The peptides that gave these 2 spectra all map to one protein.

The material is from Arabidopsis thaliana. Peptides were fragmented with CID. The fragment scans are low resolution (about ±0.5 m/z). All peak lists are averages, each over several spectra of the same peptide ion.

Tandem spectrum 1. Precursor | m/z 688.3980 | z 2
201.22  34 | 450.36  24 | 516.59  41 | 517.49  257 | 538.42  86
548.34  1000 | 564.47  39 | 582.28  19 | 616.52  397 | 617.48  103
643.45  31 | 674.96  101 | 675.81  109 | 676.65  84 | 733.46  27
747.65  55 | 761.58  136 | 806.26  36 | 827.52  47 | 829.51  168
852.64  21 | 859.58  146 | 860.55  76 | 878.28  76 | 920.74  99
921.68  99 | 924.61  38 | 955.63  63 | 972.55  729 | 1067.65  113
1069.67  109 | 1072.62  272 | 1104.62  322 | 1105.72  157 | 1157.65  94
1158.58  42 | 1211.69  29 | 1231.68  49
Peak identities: y4 at 548.34; y7 +VPD at 859.58; y8 +I at 972.55; b2 +[+304.2054]-VI at 517.49; b3 +V at 616.52; b7 at 1104.62; y8-NH3 at 955.63; b3 isotope at 617.48; y7 isotope at 860.55; b7 isotope at 1105.72
Leading candidate: [+304.2054]-VIVPDFEPR (high, 98%)

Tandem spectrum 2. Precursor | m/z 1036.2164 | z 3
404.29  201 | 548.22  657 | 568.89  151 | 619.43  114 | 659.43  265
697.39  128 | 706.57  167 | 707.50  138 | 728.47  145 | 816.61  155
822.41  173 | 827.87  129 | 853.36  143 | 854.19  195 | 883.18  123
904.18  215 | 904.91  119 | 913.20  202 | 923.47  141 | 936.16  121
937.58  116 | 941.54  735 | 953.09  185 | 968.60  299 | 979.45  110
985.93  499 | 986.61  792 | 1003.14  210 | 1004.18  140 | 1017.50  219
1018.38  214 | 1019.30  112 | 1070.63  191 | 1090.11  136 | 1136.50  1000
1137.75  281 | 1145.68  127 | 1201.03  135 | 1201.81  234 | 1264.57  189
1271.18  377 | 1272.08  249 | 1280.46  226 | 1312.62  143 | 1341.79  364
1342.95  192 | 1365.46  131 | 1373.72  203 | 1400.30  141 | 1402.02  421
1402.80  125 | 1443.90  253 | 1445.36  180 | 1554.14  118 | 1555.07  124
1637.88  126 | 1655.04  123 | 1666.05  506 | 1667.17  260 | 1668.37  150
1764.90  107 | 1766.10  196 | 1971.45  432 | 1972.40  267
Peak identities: y2 +PK[+304.2054] at 548.22; y3 +A at 619.43; y7 at 1136.50; y7^2 at 568.89; y9 +GA at 1264.57; y10 +T at 1365.46; b3 +[+304.2054]-QLI at 659.43; b4 +Y at 822.41; b5 +T at 923.47; b6 +F at 1070.63; b12^2 at 827.87; b16^2 at 985.93; b19^2 +PFW at 1201.03; b21^2 +SA at 1280.46; b14-H2O^2 at 913.20; b15-H2O^2 at 941.54; b21-H2O^2 at 1271.18; y4 or b9^2 at 706.57
Leading candidate: [+304.2054]-QLIYTFPEDAATSTGAPFWSAPK[+304.2054] (high, 99%)

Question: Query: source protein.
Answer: Ubiquitin-activating enzyme E1 1 (UBA1, P93028).

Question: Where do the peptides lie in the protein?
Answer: QLIYTFPEDAATSTGAPFWSAPK (749-771), VIVPDFEPR (822-830).

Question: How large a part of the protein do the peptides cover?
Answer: In residues: 32 of 1080, or 3%.